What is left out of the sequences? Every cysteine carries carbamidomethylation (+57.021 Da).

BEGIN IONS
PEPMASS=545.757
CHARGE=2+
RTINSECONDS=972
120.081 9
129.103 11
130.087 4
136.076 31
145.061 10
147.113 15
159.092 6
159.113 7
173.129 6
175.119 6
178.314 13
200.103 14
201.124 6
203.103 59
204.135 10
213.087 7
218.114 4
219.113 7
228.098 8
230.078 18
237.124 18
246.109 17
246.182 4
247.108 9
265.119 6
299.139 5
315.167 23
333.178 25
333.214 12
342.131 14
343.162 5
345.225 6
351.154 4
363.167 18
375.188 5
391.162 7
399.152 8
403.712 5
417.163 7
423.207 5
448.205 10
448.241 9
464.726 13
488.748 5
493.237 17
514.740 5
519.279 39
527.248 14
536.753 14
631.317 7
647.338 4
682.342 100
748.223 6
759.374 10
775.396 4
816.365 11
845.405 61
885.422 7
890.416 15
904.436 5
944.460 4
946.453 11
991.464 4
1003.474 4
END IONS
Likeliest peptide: GSTYYADSVK
Estimated confidence: 99%
Alternatives: none
PTMs: none; Chemical formula: C48H71N11O18; Calculated monoisotopic mass: 1089.4979 Da; Bond coverage: 8 of 9; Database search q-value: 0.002; Neutral mass: 1089.499 Da; Cleavage: one end was not made by the enzyme; Residues whose order the peaks leave open: G1-S2
Assigned peaks: 147.113 = y1, 246.182 = y2, 333.214 = y3, 448.241 = y4, 519.279 = y5, 682.342 = y6, 845.405 = y7, 423.207 = y7^2+, 946.453 = y8, 145.061 = b2, 246.109 = b3, 129.103 = y1-H2O, 130.087 = y1-NH3, 464.726 = y8-H2O^2+, 228.098 = b3-H2O, 391.162 = b4-H2O, 218.114 = a3, 536.753 = precursor-H2O^2+, 237.124 = int. TY-CO, 247.108 = int. TY-H2O, 265.119 = int. TY, 136.076 = imm. Y

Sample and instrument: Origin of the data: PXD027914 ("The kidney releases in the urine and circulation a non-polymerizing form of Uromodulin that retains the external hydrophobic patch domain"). Origin (species): Homo sapiens. The sample: method: Orbitrap Fusion Lumos, trypsin digest, EThcD. Enzymatic digestion was performed using trypsin. The peptide ions were fragmented by HCD.